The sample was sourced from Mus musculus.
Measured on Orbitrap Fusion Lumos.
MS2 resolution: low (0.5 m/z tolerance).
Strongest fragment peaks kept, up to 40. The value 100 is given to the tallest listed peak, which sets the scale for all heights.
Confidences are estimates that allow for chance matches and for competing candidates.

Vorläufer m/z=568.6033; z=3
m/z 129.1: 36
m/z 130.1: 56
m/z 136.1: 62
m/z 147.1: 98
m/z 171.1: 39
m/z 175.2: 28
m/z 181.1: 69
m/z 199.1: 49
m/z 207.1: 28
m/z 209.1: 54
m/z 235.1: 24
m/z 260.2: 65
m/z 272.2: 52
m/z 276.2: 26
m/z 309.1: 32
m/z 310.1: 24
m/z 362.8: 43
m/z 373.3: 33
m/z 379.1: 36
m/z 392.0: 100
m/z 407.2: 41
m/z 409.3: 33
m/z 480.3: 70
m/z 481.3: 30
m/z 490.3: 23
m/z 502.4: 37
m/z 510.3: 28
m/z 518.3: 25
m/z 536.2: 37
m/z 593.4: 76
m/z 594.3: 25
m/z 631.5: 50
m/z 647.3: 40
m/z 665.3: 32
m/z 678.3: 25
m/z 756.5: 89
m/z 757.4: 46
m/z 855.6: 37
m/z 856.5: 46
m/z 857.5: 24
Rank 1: ASTQFS[+79.9663]FVYLAHPR
How sure: 85%
Runners-up: AS[+79.9663]TQFSFVYLAHPR (10%); AST[+79.9663]QFSFVYLAHPR (5%)
The doubt is over which residue is modified.
Formula: C76H111N20O23P
Theoretical neutral mass: 1702.7869 Da
Precursor mass error: +0.7 ppm
Matched intensity: 38%
Bonds covered: 8 of 13
Source protein: DmX-like protein 2 (Dmxl2, Q8BPN8)
Taxon: Mus musculus
Peak identities for the first candidate: y6 (756.5), y5 (593.4), y4 (480.3), b3 (260.2), imm(Y) (136.1), y2 (272.2), y6 13C (757.4), y7 (855.6), prec-H3PO4^3+ (536.2), y3 (409.3), y4 13C (481.3), y1 (175.2), y5 13C (594.3), b5-NH3 (518.3)